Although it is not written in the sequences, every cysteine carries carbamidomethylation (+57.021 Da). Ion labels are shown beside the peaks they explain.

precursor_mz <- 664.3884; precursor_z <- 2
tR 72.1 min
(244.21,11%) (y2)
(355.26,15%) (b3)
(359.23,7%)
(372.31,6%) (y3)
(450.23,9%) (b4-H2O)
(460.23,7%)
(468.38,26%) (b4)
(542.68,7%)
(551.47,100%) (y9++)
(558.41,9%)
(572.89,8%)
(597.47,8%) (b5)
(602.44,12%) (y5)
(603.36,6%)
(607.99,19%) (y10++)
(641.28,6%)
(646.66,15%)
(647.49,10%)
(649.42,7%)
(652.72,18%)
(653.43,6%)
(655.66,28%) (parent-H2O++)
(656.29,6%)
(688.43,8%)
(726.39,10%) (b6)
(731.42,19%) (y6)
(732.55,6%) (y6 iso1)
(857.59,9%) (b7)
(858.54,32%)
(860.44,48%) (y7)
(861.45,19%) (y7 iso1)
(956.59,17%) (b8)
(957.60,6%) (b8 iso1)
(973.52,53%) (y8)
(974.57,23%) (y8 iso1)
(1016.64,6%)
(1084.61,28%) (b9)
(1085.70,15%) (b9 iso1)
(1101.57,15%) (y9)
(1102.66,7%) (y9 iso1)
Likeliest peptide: LLKLEEMVQPK 0.70 or LIKLEEMVQPK 0.30
Precursor neutral mass: 1326.762 Da

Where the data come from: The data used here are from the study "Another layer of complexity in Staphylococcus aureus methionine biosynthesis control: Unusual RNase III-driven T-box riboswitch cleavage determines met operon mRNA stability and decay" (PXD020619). The sample comes from Staphylococcus aureus subsp. aureus str. Newman. Experimental condition: strain: Newman; material: cells; medium: chemically defined medium without methionine; treatment: methionine addition after methionine deprivation; dose: 10 mM methionine; time: 60 min after methionine addition; method: Orbitrap Elite, label-free. Proteolysis: trypsin. Fragmented using CID. Fragments were measured at unit resolution, so match them within 0.5 m/z.